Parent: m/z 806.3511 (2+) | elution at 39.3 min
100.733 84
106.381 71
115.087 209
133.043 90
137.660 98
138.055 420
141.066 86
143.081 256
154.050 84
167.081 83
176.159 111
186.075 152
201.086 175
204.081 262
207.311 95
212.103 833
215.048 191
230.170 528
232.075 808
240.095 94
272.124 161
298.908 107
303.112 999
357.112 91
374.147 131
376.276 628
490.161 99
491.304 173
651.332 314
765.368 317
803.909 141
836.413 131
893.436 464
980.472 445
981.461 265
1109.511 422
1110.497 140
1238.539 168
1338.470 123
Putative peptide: AC(cam)AAEESGANC(cam)DK(tmt)
Certainty: very strong
Alternative assignments: none
Modifications: carbamidomethylation on C2, carbamidomethylation on C11 and a TMT 6/10/11-plex tag on K13
Formula: C59[13C]4H103N18[15N]O26S2
Theoretical neutral mass: 1610.6868 Da
Precursor error: +0.5 ppm
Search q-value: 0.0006
Measured neutral mass: 1610.688 Da
Stretches of unproven order: A1-C2
Matched peaks:
100.733 84 ?
106.381 71 ?
115.087 209 AA-CO internal
133.043 90 imm(C(cam))
137.660 98 ?
138.055 420 ?
141.066 86 ?
143.081 256 AA internal
154.050 84 ?
167.081 83 ?
176.159 111 ?
186.075 152 ?
201.086 175 AE internal
204.081 262 a2
207.311 95 ?
212.103 833 ?
215.048 191 ?
230.170 528 cleaved tag
232.075 808 b2
240.095 94 ?
272.124 161 AAE internal
298.908 107 ?
303.112 999 b3
357.112 91 ?
374.147 131 b4
376.276 628 y1
490.161 99 ?
491.304 173 y2
651.332 314 y3
765.368 317 y4
803.909 141 ?
836.413 131 y5
893.436 464 y6
980.472 445 y7
981.461 265 ?
1109.511 422 y8
1110.497 140 ?
1238.539 168 y9
1338.470 123 ?

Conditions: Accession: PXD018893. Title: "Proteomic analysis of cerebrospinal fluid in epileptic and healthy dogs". Derived from Canis lupus familiaris. Sample details: material: cerebrospinal fluid. The digesting enzyme was trypsin. The peptides were measured on Q Exactive Plus.